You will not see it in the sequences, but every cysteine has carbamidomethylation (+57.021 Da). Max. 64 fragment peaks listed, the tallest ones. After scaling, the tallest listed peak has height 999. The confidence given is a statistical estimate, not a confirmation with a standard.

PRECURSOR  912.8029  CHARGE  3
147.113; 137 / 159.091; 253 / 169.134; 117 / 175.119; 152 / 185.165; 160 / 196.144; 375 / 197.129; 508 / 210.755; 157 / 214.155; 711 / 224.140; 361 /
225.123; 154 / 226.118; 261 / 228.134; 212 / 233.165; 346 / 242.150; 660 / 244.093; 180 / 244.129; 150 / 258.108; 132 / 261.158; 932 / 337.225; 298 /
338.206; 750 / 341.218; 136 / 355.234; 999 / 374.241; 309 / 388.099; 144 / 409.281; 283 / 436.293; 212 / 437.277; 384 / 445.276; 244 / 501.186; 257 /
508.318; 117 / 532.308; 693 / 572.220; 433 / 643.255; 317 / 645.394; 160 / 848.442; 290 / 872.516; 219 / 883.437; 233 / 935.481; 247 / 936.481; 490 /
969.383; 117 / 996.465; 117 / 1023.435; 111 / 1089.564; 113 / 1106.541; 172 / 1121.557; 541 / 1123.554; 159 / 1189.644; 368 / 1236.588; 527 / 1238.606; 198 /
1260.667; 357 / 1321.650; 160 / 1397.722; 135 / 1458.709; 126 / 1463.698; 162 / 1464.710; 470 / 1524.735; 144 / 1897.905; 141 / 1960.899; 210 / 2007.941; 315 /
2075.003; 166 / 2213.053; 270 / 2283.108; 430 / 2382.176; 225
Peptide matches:
* QLLVAWQDQEGAHATTDNLISALNK, 99%
Modified residues: none
Formula: C119H190N34O40
Bonds covered: 15 of 24
Precursor neutral mass: 2735.387 Da
Ions assigned: 147.113 y1; 159.091 imm W; 214.155 a2; 224.140 b2-H2O; 225.123 b2-NH3; 228.134 internal NL; 242.150 b2; 244.093 internal QD; 244.129 y2-NH3; 258.108 internal QE; 261.158 y2; 337.225 b3-H2O; 338.206 b3-NH3; 341.218 internal NLI; 355.234 b3; 374.241 y3; 436.293 b4-H2O; 437.277 b4-NH3; 445.276 y4; 508.318 b5-NH3; 532.308 y5; 645.394 y6; 872.516 y8; 883.437 y17-NH3++; 936.481 b8-H2O; 1106.541 y20++; 1189.644 y11; 1238.606 b23++; 1260.667 y12; 1321.650 b12-H2O; 1397.722 y13; 1458.709 b13-H2O; 1897.905 y18; 1960.899 b18-H2O; 2007.941 y19-H2O; 2075.003 b19-NH3; 2283.108 y21; 2382.176 y22

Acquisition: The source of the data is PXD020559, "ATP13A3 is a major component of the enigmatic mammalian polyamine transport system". Species of origin: Cricetulus griseus. Conditions of this sample: strain: CHO cells; material: cells; extract: membrane fraction. The enzyme used for digestion was trypsin. These spectra were measured on Q Exactive HF. Fragments with a clear isotope pattern were recalculated as singly charged ions.